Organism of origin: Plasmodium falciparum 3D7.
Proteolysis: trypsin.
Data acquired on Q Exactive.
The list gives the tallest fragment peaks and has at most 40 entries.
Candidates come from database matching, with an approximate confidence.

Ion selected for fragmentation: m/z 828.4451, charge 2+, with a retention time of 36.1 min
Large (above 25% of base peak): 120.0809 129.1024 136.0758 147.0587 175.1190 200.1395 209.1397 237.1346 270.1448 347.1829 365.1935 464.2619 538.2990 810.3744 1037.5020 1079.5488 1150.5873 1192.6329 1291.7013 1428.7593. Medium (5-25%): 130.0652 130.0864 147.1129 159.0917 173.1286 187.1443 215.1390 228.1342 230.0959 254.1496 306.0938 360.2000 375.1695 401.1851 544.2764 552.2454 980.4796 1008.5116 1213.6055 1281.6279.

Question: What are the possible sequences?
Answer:
1. NIHVIANQLDSYLR | 99%

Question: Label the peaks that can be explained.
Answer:
y1 +R	175.1190
y4 +SYL	538.2990
y8	1008.5116
y9 +A	1079.5488
y10 +I	1192.6329
y11 +V	1291.7013
y12 +H	1428.7593
b2 +NI	228.1342
b3 +H	365.1935
b4 +V	464.2619
b3-H2O	347.1829
a2	200.1395
internal HV-CO	209.1397
internal HV	237.1346
Imm-Y	136.0758

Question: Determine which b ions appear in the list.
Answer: b2, b3 and b4.

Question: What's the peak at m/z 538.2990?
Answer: Assignment for m/z 538.2990: y4, i.e. the last 4 residues (SYLR), charge 1+.

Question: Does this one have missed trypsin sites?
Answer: The peptide contains none.